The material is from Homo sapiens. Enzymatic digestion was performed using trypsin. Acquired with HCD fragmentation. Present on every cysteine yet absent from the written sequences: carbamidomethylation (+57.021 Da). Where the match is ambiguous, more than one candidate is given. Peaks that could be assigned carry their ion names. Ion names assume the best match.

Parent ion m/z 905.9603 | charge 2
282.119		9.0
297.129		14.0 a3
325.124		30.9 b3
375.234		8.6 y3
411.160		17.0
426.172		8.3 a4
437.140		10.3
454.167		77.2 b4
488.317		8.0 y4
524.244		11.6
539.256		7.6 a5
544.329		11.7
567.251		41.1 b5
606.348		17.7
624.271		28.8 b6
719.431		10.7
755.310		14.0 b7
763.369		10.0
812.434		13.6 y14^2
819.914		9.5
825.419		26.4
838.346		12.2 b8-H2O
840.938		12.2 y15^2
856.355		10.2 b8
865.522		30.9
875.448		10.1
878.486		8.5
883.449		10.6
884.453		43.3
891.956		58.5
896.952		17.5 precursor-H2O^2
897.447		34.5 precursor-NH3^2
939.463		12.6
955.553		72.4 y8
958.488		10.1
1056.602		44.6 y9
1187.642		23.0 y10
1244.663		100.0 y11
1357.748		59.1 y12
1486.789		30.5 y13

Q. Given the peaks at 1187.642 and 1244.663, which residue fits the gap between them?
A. For a gap of 57.021, the match is glycine (G), with residue mass 57.021.

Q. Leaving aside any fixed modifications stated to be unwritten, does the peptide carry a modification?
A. Yes, namely carbamylation on the N-terminus.

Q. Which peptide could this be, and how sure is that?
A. {"[+43.0058]-SGHELGMTPLQELSLR": 0.99}

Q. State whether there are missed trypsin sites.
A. Zero missed sites.

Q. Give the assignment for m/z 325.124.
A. At m/z 325.124 the ion is b3, which denotes the first 3 residues (SGH), charge 1+.